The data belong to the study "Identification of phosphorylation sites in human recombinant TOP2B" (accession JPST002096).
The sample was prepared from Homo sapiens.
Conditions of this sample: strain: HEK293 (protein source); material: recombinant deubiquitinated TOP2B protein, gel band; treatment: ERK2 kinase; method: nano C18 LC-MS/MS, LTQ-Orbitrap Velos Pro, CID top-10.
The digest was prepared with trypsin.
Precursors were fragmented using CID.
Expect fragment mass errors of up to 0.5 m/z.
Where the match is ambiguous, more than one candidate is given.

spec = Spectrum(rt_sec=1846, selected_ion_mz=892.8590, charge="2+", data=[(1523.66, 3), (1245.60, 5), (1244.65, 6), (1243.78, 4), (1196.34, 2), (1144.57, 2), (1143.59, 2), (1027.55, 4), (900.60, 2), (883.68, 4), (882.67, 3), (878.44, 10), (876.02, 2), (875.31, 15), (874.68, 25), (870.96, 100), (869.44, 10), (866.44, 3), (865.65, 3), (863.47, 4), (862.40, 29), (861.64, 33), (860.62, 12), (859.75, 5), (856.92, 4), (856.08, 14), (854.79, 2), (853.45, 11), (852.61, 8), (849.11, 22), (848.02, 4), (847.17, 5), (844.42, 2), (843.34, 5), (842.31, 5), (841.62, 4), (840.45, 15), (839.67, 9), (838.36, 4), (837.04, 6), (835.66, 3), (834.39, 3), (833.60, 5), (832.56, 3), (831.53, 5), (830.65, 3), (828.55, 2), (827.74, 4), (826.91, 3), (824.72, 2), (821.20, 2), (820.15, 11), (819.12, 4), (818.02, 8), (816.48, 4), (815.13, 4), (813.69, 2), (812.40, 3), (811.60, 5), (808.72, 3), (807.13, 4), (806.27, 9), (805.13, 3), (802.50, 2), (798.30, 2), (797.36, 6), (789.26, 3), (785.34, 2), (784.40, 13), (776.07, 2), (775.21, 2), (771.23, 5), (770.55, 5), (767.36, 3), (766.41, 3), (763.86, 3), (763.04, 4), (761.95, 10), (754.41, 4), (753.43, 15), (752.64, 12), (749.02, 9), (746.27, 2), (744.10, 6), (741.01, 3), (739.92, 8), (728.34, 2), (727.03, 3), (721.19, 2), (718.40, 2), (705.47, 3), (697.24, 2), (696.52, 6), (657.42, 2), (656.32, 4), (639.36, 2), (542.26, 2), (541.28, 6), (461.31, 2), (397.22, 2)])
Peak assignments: -
First choice: unidentified